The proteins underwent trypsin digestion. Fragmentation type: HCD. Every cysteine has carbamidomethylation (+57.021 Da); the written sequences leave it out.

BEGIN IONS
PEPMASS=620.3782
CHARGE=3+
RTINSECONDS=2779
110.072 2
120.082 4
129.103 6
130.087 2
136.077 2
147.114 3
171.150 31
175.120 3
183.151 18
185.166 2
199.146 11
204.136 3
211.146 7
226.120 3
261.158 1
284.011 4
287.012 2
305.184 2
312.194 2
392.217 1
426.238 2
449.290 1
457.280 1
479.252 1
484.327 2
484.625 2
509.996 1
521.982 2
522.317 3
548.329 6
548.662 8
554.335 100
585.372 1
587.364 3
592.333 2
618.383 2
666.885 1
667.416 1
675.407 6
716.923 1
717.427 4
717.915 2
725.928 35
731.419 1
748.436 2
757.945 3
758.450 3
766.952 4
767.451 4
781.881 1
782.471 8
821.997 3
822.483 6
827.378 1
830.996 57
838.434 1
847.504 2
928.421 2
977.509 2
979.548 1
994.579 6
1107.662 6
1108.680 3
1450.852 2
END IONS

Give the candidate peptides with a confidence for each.
VVPITNKLFVRLSSTGK (99%)

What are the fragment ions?
147.114 = y1+, 204.136 = y2+, 305.184 = y3+, 392.217 = y4+, 479.252 = y5+, 592.333 = y6+, 748.436 = y7+, 847.504 = y8+, 994.579 = y9+, 1107.662 = y10+, 554.335 = y10++, 618.383 = y11++, 675.407 = y12++, 1450.852 = y13+, 725.928 = y13++, 782.471 = y14++, 521.982 = y14+++, 830.996 = y15++, 199.146 = b2+, 129.103 = y1-H2O+, 130.087 = y1-NH3+, 731.419 = y7-NH3+, 666.885 = y12-NH3++, 716.923 = y13-H2O++, 821.997 = y15-H2O++, 822.483 = y15-NH3++, 171.150 = a2+, 183.151 = int(PI-CO), 211.146 = int(PI), 312.194 = int(PIT), 426.238 = int(PITN), 457.280 = int(ITNK), 667.416 = int(PITNKL), 120.082 = immonium F, 522.317 = y14+++ iso1